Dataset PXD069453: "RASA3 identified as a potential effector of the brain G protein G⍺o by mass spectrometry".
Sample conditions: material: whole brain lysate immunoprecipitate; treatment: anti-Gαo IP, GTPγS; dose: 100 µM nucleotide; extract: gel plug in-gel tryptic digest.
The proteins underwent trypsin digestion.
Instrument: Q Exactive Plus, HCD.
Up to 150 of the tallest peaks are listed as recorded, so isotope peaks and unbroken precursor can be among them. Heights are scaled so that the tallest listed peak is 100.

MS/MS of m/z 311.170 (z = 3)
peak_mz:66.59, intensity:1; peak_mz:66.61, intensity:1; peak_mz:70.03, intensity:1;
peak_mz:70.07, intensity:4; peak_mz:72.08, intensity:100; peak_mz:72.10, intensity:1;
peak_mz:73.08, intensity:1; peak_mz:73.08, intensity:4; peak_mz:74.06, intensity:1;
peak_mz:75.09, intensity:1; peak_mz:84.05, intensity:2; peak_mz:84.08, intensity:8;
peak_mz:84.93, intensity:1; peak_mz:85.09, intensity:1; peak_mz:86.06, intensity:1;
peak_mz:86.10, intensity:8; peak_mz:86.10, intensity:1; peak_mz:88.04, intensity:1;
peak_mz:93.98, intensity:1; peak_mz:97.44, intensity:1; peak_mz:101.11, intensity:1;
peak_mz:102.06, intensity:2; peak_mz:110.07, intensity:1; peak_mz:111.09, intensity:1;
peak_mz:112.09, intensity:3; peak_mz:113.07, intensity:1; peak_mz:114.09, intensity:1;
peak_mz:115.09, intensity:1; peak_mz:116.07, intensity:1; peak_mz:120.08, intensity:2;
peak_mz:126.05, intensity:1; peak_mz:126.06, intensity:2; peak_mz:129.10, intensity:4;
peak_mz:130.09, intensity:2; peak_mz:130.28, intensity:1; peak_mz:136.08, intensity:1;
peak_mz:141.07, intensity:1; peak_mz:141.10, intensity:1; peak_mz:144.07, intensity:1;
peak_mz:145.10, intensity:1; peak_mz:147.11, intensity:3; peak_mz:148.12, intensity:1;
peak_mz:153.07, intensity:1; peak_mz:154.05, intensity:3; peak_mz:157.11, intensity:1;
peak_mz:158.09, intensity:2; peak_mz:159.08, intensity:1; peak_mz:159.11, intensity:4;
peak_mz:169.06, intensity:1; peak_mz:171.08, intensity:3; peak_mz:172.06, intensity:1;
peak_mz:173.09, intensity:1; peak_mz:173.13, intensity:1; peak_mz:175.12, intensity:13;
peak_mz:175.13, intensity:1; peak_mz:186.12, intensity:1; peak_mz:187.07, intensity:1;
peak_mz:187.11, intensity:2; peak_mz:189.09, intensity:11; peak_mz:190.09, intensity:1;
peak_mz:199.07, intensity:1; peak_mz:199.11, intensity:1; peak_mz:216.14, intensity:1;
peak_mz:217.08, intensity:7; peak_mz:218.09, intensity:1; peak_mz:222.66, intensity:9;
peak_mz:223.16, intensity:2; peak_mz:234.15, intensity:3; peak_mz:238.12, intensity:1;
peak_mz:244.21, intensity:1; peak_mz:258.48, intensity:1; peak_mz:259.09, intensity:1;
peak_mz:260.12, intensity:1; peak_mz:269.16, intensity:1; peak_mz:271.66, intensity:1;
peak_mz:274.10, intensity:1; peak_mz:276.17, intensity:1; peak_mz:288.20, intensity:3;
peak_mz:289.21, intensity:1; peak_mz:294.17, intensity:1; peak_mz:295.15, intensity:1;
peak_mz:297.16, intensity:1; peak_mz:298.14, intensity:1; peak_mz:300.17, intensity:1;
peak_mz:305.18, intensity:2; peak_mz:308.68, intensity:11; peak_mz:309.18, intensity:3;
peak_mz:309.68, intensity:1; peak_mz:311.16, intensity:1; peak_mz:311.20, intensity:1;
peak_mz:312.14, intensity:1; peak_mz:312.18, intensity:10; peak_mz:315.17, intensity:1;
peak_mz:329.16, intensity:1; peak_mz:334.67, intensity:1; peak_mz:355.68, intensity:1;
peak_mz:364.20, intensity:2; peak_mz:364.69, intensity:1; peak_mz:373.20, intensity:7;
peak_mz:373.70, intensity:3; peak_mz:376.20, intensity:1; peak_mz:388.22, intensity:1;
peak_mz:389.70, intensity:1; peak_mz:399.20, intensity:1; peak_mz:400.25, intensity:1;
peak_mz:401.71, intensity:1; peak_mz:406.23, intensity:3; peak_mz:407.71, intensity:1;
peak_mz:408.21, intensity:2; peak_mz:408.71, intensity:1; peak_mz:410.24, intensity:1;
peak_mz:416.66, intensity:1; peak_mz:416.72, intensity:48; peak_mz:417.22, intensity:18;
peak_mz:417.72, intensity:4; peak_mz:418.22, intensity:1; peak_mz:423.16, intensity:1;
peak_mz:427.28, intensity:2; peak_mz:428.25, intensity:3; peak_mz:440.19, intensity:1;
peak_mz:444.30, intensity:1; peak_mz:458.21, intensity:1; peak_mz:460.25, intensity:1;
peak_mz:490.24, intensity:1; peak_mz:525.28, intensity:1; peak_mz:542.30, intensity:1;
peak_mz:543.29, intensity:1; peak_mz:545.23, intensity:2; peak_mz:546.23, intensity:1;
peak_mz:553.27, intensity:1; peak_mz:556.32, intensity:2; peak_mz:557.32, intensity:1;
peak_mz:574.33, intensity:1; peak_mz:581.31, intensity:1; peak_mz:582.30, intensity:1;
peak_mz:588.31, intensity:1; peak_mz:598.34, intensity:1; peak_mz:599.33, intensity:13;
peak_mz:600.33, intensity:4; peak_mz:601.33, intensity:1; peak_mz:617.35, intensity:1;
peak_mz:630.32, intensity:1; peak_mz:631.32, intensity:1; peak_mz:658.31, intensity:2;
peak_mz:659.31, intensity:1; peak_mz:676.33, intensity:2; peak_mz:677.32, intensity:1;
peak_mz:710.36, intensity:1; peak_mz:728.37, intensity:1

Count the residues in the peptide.
8 residues long.

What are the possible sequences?
VSEGDRLR (confident)

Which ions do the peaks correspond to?
72.08 imm(V), 73.08 imm(V) iso1, 84.05 imm(E-H2O), 86.10 imm(L/I), 88.04 imm(D), 102.06 imm(E), 112.09 imm(R-NH3), 157.11 y1-H2O, 158.09 y1-NH3, 159.08 int. EG-CO, 159.11 a2, 169.06 int. EG-H2O, 175.12 y1, 187.07 int. EG, 187.11 b2, 189.09 int. SE-CO, 190.09 int. SE-CO iso1, 199.07 int. SE-H2O, 217.08 int. SE, 218.09 int. SE iso1, 222.66 y3^2+, 223.16 y3^2+ iso1, 271.66 y4-NH3^2+, 274.10 int. SEG, 288.20 y2, 289.21 y2 iso1, 298.14 b3-H2O, 300.17 y5-NH3^2+, 308.68 y5^2+, 309.18 y5^2+ iso1, 309.68 y5^2+ iso2, 329.16 int. GDR, 364.20 y6-H2O^2+, 364.69 y6-H2O^2+ iso1, 373.20 y6^2+, 373.70 y6^2+ iso1, 407.71 y7-H2O^2+, 408.21 y7-NH3^2+, 408.71 y7-NH3^2+ iso1, 416.72 y7^2+, 417.22 y7^2+ iso1, 417.72 y7^2+ iso2, 418.22 y7^2+ iso3, 427.28 y3-NH3, 444.30 y3, 542.30 y4-NH3, 598.34 y5-H2O, 599.33 y5-NH3, 600.33 y5-NH3 iso1, 601.33 y5-NH3 iso2, 728.37 y6-NH3
Probable co-eluting peptide: KGELVTASK [z=3] - 147.11 y1, 186.12 b2, 234.15 y2, 305.18 y3, 315.17 b3, 406.23 y4, 428.25 b4